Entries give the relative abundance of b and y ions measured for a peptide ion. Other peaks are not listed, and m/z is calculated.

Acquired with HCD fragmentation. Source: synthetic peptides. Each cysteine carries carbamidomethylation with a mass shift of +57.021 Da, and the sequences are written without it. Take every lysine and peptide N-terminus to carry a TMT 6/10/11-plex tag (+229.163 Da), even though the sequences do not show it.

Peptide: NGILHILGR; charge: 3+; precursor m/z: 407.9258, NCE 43
(175.119 261) y1;(232.140 98) y2;(298.187 54) y5 2+;(344.213 272) b1;(345.224 337) y3
(401.235 1000) b2;(458.309 348) y4;(514.319 576) b3;(595.367 98) y5;(627.403 174) b4
(708.452 22) y6

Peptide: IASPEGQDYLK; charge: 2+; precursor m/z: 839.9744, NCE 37
(343.254 1000) b1;(376.276 930) y1;(414.291 960) b2;(489.360 370) y2;(501.323 880) b3
(589.816 40) y8 2+;(652.423 840) y3;(727.419 220) b5;(767.450 230) y4;(784.440 80) b6
(895.509 60) y5;(912.499 90) b7;(952.530 310) y6;(1027.526 470) b8;(1081.573 60) y7
(1178.625 500) y8;(1190.589 130) b9;(1265.657 170) y9;(1303.673 80) b10;(1336.695 250) y10

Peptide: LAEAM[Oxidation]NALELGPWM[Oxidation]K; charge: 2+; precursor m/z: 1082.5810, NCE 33
(343.254 880) b1;(376.276 790) y1;(414.291 570) b2;(523.311 210) y2;(543.334 1000) b3
(614.371 650) b4;(709.390 30) y3;(761.406 200) b5;(806.443 410) y4;(863.465 790) y5
(875.449 180) b6;(946.487 290) b7;(976.549 360) y6;(1059.571 280) b8;(1105.591 210) y7
(1188.613 360) b9;(1218.675 110) y8;(1289.713 70) y9;(1301.697 250) b10;(1358.719 120) b11
(1403.755 90) y10

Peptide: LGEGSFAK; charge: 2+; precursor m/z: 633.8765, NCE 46
(343.254 550) b1;(376.276 1000) y1;(400.276 330) b2;(447.313 420) y2;(529.318 430) b3
(586.340 290) b4;(594.381 190) y3;(673.372 420) b5;(681.413 90) y4;(738.435 210) y5
(820.440 140) b6;(891.477 70) b7;(924.499 180) y7